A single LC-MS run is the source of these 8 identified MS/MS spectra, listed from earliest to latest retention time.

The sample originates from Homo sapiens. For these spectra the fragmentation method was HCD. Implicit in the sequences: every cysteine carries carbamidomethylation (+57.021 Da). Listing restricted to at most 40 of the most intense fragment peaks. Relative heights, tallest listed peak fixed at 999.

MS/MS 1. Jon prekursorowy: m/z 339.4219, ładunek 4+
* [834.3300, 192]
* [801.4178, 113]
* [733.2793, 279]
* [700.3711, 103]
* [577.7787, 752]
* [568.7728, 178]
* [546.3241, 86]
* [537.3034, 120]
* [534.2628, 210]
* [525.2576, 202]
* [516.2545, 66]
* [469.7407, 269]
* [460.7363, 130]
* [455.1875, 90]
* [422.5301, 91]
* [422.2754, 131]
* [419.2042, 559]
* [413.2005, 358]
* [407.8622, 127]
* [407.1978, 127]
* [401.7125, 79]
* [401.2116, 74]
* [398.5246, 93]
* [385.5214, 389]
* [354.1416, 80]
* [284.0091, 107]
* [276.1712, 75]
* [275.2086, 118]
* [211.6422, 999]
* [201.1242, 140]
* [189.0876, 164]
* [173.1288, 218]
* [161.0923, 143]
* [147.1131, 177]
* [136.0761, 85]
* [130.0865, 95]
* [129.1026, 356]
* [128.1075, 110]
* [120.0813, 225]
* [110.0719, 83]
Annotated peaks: 147.11: y1 | 275.21: y2 | 422.28: y3 | 211.64: y3++ | 537.30: y4 | 700.37: y5 | 801.42: y6 | 401.21: y6++ | 469.74: y7++ | 534.26: y8++ | 577.78: y9++ | 385.52: y9+++ | 419.20: y10+++ | 201.12: b2 | 129.10: y1-H2O | 130.09: y1-NH3 | 460.74: y7-H2O++ | 525.26: y8-H2O++ | 568.77: y9-H2O++ | 173.13: a2 | 161.09: int TS-CO | 189.09: int TS | 276.17: int FK | 354.14: int SEH | 455.19: int TSEH | 110.07: Imm-H | 120.08: Imm-F | 136.08: Imm-Y
Possible sequences:
  VTSEHTYDFKK, 99%

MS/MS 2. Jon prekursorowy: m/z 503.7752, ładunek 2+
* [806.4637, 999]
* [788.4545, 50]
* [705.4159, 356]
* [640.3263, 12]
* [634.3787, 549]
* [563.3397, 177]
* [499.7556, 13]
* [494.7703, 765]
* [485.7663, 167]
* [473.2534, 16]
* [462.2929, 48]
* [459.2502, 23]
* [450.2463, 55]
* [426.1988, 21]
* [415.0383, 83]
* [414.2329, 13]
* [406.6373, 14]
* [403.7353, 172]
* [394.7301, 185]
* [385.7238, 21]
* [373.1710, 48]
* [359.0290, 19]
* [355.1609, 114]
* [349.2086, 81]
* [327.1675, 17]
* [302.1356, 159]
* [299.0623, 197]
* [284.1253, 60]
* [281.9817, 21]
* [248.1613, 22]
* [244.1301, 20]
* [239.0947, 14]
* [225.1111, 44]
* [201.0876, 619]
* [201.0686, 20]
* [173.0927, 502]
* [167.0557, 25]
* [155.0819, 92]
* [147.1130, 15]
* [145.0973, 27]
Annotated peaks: 147.11: y1 | 248.16: y2 | 349.21: y3 | 462.29: y4 | 563.34: y5 | 634.38: y6 | 705.42: y7 | 806.46: y8 | 403.74: y8++ | 201.09: b2 | 302.14: b3 | 373.17: b4 | 788.45: y8-H2O | 394.73: y8-H2O++ | 459.25: y9-H2O++ | 284.13: b3-H2O | 355.16: b4-H2O | 426.20: b5-H2O | 640.33: b7-H2O | 173.09: a2 | 494.77: p-H2O++ | 244.13: int TAA
Possible sequences:
  AETAATLTTK, 99%

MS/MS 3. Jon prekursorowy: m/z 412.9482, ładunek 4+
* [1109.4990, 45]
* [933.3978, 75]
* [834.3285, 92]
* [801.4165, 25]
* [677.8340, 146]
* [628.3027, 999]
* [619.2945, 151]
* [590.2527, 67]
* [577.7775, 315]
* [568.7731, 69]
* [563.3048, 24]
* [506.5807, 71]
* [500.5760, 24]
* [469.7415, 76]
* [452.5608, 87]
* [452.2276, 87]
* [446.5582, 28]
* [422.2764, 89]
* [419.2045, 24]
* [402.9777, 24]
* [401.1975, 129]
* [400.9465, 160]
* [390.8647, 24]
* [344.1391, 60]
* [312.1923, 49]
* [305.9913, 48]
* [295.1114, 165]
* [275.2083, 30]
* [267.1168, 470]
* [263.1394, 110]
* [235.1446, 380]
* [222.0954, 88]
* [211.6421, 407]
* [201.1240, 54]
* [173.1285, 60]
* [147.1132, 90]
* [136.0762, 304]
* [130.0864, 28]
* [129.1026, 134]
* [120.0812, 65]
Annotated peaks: 147.11: y1 | 275.21: y2 | 422.28: y3 | 211.64: y3++ | 801.42: y6 | 469.74: y7++ | 577.78: y9++ | 628.30: y10++ | 419.20: y10+++ | 677.83: y11++ | 452.23: y11+++ | 506.58: y12+++ | 295.11: b2 | 129.10: y1-H2O | 130.09: y1-NH3 | 568.77: y9-H2O++ | 619.29: y10-H2O++ | 267.12: a2 | 173.13: int VT-CO | 201.12: int VT | 235.14: int YV-CO | 263.14: int YV | 120.08: Imm-F | 136.08: Imm-Y | 452.56: y11+++ M+1
Possible sequences:
  MYVTSEHTYDFKK, 99%

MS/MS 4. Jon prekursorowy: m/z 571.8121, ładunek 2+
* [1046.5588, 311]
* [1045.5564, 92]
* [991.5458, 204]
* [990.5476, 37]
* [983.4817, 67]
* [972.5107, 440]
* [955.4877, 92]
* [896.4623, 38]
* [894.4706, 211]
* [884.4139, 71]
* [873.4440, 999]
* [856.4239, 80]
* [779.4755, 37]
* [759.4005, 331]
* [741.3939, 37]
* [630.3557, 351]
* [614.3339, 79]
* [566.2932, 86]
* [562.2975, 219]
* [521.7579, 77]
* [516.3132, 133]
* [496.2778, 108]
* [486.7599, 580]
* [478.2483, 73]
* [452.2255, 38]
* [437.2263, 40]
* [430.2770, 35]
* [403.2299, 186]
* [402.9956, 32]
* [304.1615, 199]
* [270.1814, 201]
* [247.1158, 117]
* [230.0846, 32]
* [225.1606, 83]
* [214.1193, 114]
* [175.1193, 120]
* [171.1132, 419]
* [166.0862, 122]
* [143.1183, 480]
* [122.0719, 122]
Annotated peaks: 175.12: y1 | 304.16: y2 | 403.23: y3 | 516.31: y4 | 630.36: y5 | 759.40: y6 | 873.44: y7 | 437.23: y7++ | 972.51: y8 | 486.76: y8++ | 171.11: b2 | 270.18: b3 | 741.39: y6-H2O | 856.42: y7-NH3 | 955.49: y8-NH3 | 478.25: y8-NH3++ | 143.12: a2 | 214.12: int VN
Possible sequences:
  GIVNENLVER, 99%

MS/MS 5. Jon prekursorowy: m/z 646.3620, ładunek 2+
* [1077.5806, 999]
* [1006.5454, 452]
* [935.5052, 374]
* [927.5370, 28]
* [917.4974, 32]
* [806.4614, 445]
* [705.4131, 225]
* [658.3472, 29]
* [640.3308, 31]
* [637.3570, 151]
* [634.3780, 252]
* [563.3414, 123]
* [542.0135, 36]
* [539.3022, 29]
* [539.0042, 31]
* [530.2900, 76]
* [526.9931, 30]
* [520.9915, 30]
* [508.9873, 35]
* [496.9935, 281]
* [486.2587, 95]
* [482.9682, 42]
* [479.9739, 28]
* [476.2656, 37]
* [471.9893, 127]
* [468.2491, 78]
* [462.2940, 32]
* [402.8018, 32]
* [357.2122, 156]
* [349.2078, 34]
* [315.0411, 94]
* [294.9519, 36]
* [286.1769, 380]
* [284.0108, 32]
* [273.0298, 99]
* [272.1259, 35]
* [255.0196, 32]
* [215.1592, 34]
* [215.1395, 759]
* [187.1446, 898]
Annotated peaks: 349.21: y3 | 462.29: y4 | 563.34: y5 | 634.38: y6 | 705.41: y7 | 806.46: y8 | 935.51: y9 | 1006.55: y10 | 1077.58: y11 | 539.30: y11++ | 215.14: b2 | 286.18: b3 | 357.21: b4 | 486.26: b5 | 658.35: b7 | 917.50: y9-H2O | 530.29: y11-H2O++ | 640.33: b7-H2O | 187.14: a2 | 637.36: p-H2O++ | 272.13: int AAE
Possible sequences:
  TLAAETAATLTTK, 99%

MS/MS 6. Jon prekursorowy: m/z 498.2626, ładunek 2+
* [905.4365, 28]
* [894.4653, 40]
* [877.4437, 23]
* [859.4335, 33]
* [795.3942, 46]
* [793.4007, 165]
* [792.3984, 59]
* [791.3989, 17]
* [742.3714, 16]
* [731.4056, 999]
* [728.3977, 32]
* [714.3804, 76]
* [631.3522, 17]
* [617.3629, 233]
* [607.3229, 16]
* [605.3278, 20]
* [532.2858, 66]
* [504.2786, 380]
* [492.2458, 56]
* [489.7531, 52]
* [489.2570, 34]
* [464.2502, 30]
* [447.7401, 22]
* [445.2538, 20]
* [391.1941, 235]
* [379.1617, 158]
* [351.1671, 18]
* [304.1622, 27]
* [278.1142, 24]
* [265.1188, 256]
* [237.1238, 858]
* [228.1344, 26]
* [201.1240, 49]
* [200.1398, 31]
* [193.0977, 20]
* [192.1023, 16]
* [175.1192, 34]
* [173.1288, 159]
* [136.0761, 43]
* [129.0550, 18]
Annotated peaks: 175.12: y1 | 304.16: y2 | 391.19: y3 | 504.28: y4 | 617.36: y5 | 731.41: y6 | 894.47: y7 | 447.74: y7++ | 265.12: b2 | 379.16: b3 | 492.25: b4 | 605.33: b5 | 714.38: y6-NH3 | 877.44: y7-NH3 | 237.12: a2 | 351.17: a3 | 464.25: a4 | 489.26: p-H2O++ | 489.75: p-NH3++ | 173.13: int LS-CO | 200.14: int NL-CO | 201.12: int LS | 228.13: int NL | 278.11: int YN | 136.08: Imm-Y
Possible sequences:
  TYNLLSER, 99%

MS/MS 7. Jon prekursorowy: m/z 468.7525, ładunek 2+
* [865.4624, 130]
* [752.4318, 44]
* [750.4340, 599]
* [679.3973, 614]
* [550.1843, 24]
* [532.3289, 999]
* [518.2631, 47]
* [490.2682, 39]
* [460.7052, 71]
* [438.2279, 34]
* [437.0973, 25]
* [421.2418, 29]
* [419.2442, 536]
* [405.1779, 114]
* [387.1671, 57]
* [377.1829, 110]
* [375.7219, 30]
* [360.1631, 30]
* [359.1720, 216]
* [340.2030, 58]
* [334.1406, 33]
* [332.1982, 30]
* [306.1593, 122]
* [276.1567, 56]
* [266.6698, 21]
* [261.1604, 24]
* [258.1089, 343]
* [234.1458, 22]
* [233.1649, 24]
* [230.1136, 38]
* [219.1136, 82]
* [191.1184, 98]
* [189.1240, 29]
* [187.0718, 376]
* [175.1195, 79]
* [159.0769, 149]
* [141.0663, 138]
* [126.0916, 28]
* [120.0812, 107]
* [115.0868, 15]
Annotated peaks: 175.12: y1 | 306.16: y2 | 419.24: y3 | 532.33: y4 | 266.67: y4++ | 679.40: y5 | 340.20: y5++ | 750.43: y6 | 375.72: y6++ | 865.46: y7 | 187.07: b2 | 258.11: b3 | 405.18: b4 | 518.26: b5 | 387.17: b4-H2O | 159.08: a2 | 230.11: a3 | 377.18: a4 | 490.27: a5 | 191.12: int AF-CO | 219.11: int AF | 233.16: int FI-CO | 261.16: int FI | 332.20: int AFI | 334.14: int DAF | 120.08: Imm-F
Possible sequences:
  ADAFILMR, 99%

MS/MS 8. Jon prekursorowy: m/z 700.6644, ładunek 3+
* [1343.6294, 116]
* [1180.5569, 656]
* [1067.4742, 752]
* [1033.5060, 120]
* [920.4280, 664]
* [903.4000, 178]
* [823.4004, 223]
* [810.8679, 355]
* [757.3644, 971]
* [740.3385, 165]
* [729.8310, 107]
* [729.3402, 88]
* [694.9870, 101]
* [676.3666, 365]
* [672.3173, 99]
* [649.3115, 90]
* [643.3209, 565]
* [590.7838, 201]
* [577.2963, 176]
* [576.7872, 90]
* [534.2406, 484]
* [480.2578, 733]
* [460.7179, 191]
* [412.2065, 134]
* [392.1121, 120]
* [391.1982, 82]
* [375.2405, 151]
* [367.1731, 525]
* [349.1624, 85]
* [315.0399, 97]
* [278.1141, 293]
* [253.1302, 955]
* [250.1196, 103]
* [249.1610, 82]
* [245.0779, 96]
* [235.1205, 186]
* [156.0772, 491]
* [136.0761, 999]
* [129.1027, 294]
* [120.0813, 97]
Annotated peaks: 156.08: y1 | 253.13: y2 | 367.17: y3 | 480.26: y4 | 643.32: y5 | 757.36: y6 | 920.43: y7 | 460.72: y7++ | 1033.51: y8 | 375.24: b3 | 577.30: b5 | 676.37: b6 | 823.40: b7 | 412.21: b7++ | 1067.47: b9 | 534.24: b9++ | 1180.56: b10 | 590.78: b10++ | 1343.63: b11 | 672.32: b11++ | 729.34: b12++ | 810.87: b13++ | 235.12: y2-H2O | 349.16: y3-H2O | 740.34: y6-NH3 | 903.40: y7-NH3 | 694.99: p-NH3+++ | 245.08: int ED | 250.12: int YN-CO | 278.11: int YN | 391.20: int LYN | 392.11: int M[Oxidation]ED | 120.08: Imm-F | 136.08: Imm-Y
Possible sequences:
  KVFSDVM[Oxidation]EDLYNYINPH, 99%